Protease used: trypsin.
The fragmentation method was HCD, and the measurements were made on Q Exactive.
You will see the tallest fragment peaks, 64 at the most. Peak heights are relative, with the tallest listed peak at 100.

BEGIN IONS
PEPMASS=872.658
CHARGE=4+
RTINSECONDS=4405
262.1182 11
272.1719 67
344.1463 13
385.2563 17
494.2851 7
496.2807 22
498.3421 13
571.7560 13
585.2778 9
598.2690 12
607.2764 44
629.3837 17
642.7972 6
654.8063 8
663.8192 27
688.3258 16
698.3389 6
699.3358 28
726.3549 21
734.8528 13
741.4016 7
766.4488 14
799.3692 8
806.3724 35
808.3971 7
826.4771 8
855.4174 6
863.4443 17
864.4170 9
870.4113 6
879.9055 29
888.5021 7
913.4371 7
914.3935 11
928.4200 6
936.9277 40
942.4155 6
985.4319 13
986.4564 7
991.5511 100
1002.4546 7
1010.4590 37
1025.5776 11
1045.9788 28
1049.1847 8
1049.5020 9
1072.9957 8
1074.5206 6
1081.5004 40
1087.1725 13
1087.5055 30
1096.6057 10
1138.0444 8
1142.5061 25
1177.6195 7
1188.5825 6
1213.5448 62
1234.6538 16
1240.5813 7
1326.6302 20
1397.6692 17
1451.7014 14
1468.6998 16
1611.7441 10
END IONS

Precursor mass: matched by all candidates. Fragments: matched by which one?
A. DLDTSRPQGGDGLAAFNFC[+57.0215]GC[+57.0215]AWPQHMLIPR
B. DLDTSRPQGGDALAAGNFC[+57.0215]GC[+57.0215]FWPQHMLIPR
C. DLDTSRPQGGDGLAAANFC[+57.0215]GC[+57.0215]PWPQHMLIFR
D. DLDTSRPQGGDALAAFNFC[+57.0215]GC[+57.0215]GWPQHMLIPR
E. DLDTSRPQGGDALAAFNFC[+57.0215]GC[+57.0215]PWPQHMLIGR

D, peptide DLDTSRPQGGDALAAFNFC[+57.0215]GC[+57.0215]GWPQHMLIPR. Matched fragment ions of the b and y series: 14 for A, 27 for B, 7 for C, 34 for D and 26 for E.

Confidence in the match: 99%
Annotation: 262.12 int FN; 272.17 y(2); 344.15 b(3); 385.26 y(3); 496.28 y(8)++; 498.34 y(4); 571.76 b(11)++; 598.27 b(12)-H2O++; 607.28 b(12)++; 629.38 y(5); 654.81 b(13)-H2O++; 663.82 b(13)++; 688.33 b(6); 699.34 b(14)++; 726.35 y(12)++; 734.85 b(15)++; 766.45 y(6); 806.37 y(13)++; 808.40 b(16)++; 879.91 y(14)++; 913.44 b(8); 928.42 y(15)-NH3++; 936.93 y(15)++; 991.55 y(8); 1010.46 y(16)++; 1045.98 y(17)++; 1073.00 y(18)-NH3++; 1081.50 y(18)++; 1087.17 y(29)+++; 1087.51 y(29)+++ M+1; 1138.04 y(19)++; 1142.51 b(11); 1177.62 y(9); 1213.54 b(12); 1234.65 y(10); 1326.63 b(13); 1397.67 b(14); 1451.70 y(12); 1468.70 b(15); 1611.74 y(13)